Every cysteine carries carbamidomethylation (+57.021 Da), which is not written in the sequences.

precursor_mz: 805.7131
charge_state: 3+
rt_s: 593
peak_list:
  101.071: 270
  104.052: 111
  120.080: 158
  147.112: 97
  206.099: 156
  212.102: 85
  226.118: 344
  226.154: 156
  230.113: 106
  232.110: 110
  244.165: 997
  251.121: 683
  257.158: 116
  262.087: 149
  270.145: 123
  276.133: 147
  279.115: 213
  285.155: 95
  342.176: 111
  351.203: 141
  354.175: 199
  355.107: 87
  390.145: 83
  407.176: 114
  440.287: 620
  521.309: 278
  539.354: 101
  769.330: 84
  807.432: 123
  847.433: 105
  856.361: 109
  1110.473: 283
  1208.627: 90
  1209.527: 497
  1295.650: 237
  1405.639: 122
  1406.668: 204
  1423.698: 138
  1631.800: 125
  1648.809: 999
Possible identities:
1) MFQTCVPQQSSAQDMHVPVPK (confidence 99%)
Calculated monoisotopic mass: 2414.1181 Da
Mass error: -0.3 ppm
Explained intensity: 71%
Observed mass: 2414.117 Da
Assigned peaks: 101.07 -> Q immonium; 104.05 -> M immonium; 120.08 -> F immonium; 147.11 -> y(1); 212.10 -> int(QT-H2O); 226.12 -> int(PQ); 226.15 -> y(2)-H2O; 230.11 -> int(QT); 244.17 -> y(2); 251.12 -> a(2); 262.09 -> int(TC); 276.13 -> int(FQ); 279.12 -> b(2); 354.18 -> int(PQQ); 390.15 -> b(3)-NH3; 407.18 -> b(3); 440.29 -> y(4); 539.35 -> y(5); 1295.65 -> y(12); 1406.67 -> y(13)-NH3; 1423.70 -> y(13); 1631.80 -> y(15)-NH3; 1648.81 -> y(15)

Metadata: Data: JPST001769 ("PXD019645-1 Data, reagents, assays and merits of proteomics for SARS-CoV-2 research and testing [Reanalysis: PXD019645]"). The digesting enzyme was trypsin. Tandem mass spectra were obtained on Orbitrap Fusion Lumos.